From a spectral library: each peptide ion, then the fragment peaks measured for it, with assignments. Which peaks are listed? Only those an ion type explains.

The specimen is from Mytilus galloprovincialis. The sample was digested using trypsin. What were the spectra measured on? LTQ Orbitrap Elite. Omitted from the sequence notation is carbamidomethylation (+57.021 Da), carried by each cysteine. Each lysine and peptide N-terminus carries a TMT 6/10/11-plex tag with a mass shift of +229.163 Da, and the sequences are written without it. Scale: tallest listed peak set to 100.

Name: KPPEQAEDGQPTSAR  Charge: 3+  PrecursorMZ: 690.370
* 101.070  5 (Imm-Q)
* 158.092  5 (y1-NH3)
* 175.119  23 (y1)
* 229.129  7 (y2-NH3)
* 230.170  100 (cleaved tag)
* 294.217  10 (b1 2+)
* 324.155  5 (internal PPE)
* 342.744  5 (b2 2+)
* 355.160  5 (internal PEQ)
* 455.791  14 (b4 2+)
* 514.262  13 (y5-NH3)
* 531.288  35 (y5)
* 559.432  44 (a1)
* 587.428  37 (b1)
* 619.860  6 (b7 2+)
* 652.293  6 (internal PPEQAE)
* 677.370  8 (b8 2+)
* 705.880  6 (b9 2+)
* 716.367  74 (y7)
* 769.911  6 (b10 2+)
* 814.368  5 (y8-NH3)
* 831.392  11 (y8)
* 960.435  15 (y9)
* 1010.640  11 (a5)
* 1031.472  19 (y10)
* 1038.631  25 (b5)
* 1142.496  6 (y11-NH3)
* 1159.525  12 (y11)
* 1288.568  11 (y12)
* 1385.629  14 (y13)
* 1482.682  86 (y14)
How sure: near certain

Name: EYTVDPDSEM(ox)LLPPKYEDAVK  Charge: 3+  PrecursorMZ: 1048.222
* 185.092  3 (internal DP-CO)
* 213.087  9 (internal DP)
* 230.170  34 (cleaved tag)
* 282.109  6 (internal PDS-H2O)
* 300.119  8 (internal PDS)
* 328.114  4 (internal DPD)
* 331.218  8 (a1)
* 359.213  18 (b1)
* 376.276  11 (y1)
* 415.147  3 (internal DPDS)
* 429.162  5 (internal PDSE)
* 475.344  4 (y2)
* 494.279  6 (a2)
* 522.276  11 (b2)
* 546.383  17 (y3)
* 552.370  4 (internal PPK)
* 576.196  2 (internal PDSEM(ox))
* 595.332  6 (a3)
* 623.324  26 (b3)
* 661.407  3 (y4)
* 694.394  5 (a4)
* 722.392  18 (b4)
* 790.448  5 (y5)
* 837.420  100 (b5)
* 844.480  3 (internal PPKYE)
* 862.446  3 (internal PKYED)
* 953.510  5 (y6)
* 959.505  17 (internal PPKYED)
* 1136.522  4 (b8)
* 1265.574  18 (b9)
* 1348.601  8 (b10-CH4SO)
* 1407.823  25 (y8)
* 1504.877  49 (y9)
How sure: near certain

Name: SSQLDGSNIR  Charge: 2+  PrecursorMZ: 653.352
* 158.092  11 (y1-NH3)
* 175.119  47 (y1)
* 230.170  50 (cleaved tag)
* 242.077  4 (internal DGS-H2O)
* 259.104  5 (internal GSN)
* 260.087  4 (internal DGS)
* 271.177  12 (y2-NH3)
* 317.202  14 (b1)
* 376.238  8 (a2)
* 385.219  13 (y3-NH3)
* 402.247  4 (y3)
* 404.234  13 (b2)
* 489.278  3 (y4)
* 504.298  15 (a3)
* 528.288  4 (y5-H2O)
* 529.272  5 (y5-NH3)
* 532.293  45 (b3)
* 546.299  100 (y5)
* 617.381  6 (a4)
* 644.298  5 (y6-NH3)
* 645.377  15 (b4)
* 661.326  12 (y6)
* 760.403  36 (b5)
* 774.412  7 (y7)
* 817.426  16 (b6)
* 876.466  11 (a7)
* 885.440  5 (y8-NH3)
* 902.469  8 (y8)
* 904.458  18 (b7)
* 972.479  5 (y9-NH3)
* 989.499  17 (y9)
* 1000.487  4 (b8-H2O)
* 1001.473  3 (b8-NH3)
* 1018.496  20 (b8)
* 1305.695  40 (precursor)
How sure: near certain